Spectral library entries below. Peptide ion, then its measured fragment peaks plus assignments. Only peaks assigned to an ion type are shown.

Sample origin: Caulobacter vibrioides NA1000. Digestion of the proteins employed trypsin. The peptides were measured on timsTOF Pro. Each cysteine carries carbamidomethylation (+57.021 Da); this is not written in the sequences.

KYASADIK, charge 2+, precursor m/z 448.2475
260.198[6] (y2)
274.155[6] (b2-H2O)
345.142[57] (internal ASAD)
363.204[7] (b3)
432.220[6] (b4-H2O)
439.734[15] (precursor-NH3(2+))
446.266[16] (y4)
503.261[5] (b5-H2O)
533.298[30] (y5)
604.326[100] (y6)
636.298[35] (b6)
750.362[8] (y7-NH3)
767.389[80] (y7)
Estimated probability: 99%

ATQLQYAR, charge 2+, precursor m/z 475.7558
409.219[18] (y3)
440.234[16] (y7(2+))
537.274[24] (y4)
650.362[100] (y5)
778.418[40] (y6)
Estimated probability: 98%